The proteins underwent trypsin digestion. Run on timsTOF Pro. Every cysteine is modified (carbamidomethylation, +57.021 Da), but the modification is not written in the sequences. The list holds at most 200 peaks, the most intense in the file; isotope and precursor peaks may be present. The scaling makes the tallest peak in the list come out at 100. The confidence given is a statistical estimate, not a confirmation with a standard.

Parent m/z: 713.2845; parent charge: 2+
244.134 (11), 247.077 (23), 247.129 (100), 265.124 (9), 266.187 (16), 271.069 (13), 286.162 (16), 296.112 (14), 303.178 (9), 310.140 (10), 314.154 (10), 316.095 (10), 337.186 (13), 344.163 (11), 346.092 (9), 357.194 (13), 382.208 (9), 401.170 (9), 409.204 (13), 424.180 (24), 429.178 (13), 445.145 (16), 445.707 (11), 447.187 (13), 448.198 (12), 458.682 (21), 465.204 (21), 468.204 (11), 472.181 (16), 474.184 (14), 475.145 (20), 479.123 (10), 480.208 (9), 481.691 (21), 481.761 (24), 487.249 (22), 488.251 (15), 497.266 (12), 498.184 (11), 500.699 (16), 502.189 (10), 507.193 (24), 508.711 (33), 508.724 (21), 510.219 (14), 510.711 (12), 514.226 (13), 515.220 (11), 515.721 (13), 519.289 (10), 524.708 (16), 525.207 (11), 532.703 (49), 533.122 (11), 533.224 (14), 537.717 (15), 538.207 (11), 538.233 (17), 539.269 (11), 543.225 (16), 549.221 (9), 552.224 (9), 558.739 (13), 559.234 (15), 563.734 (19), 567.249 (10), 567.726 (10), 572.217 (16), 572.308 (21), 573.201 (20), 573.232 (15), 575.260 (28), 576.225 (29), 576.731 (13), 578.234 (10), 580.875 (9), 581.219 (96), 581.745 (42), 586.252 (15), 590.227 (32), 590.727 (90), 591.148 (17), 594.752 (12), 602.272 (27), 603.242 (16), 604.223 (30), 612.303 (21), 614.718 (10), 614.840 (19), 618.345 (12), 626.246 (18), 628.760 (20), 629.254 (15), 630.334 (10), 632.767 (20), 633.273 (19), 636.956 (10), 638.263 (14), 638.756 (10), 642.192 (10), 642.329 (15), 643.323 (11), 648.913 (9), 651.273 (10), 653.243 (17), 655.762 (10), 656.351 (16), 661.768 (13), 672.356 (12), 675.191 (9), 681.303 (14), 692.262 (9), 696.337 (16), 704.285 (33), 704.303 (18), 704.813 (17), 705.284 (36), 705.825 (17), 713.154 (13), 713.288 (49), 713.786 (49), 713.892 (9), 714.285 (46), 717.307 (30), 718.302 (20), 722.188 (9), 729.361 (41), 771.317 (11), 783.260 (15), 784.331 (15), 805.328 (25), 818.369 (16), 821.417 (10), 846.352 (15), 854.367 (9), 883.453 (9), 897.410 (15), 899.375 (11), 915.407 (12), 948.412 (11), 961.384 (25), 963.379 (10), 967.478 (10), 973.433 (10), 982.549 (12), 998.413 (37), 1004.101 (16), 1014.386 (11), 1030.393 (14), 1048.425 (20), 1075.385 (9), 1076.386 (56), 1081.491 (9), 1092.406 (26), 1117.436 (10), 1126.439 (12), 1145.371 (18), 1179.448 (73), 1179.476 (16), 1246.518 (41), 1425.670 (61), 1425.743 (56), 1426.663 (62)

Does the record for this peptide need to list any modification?
No modification to report.

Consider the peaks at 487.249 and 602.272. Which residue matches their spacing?
gap=115.023; residue=aspartate (D); residue mass=115.027

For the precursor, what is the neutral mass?
Mass (neutral) 1424.554 Da, computed as (m/z − 1.00728) × 2.

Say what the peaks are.
247.129 = y2, 465.204 = y4, 655.762 = y11^2, 244.134 = b2, 487.249 = b4, 602.272 = b5, 717.307 = b6, 846.352 = b7, 961.384 = b8, 1092.406 = b9, 1179.448 = b10, 590.227 = b10^2, 447.187 = y4-18, 472.181 = b8-18^2, 1075.385 = b9-17, 538.207 = b9-17^2, 581.219 = b10-18^2, 638.263 = b11-17^2, 704.285 = prec-18^2, 713.288 = prec^2, 474.184 = int. KDDD, 488.251 = b4 13C, 713.786 = prec^2 13C, 714.285 = prec^2 13C2

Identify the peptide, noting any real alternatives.
#1 DKKDDDEDMSLD, 99%